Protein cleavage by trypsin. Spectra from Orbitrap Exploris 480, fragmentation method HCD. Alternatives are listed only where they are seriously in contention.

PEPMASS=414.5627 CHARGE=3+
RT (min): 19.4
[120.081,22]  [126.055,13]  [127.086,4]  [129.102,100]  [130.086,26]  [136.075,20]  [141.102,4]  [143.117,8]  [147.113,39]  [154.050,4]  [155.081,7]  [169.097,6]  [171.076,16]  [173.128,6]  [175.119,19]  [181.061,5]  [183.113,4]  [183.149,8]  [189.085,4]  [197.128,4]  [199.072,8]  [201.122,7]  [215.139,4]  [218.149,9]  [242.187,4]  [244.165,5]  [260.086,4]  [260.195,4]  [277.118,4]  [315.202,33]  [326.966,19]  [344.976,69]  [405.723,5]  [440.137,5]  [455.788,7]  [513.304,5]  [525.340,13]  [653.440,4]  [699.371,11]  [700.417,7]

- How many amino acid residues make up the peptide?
  12 amino acid residues.

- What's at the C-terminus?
  Lysine, written K.

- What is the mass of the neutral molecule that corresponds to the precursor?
  1240.666 Da, which is the difference m/z − 1.00728 multiplied by 3.

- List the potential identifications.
  ESDGSLKPLPAK (very strong, 99%)

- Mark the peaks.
  147.113 y1, 218.149 y2, 315.202 y3, 525.340 y5, 653.440 y6, 455.788 y9^2, 513.304 y10^2, 129.102 y1-18, 130.086 y1-17, 201.122 y2-17, 199.072 b2-18, 189.085 a2, 260.086 internal SDG

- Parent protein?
  Alanine--tRNA ligase (ALATS, P36428), residues 278 to 289; it is shared, with other genes numbering 4.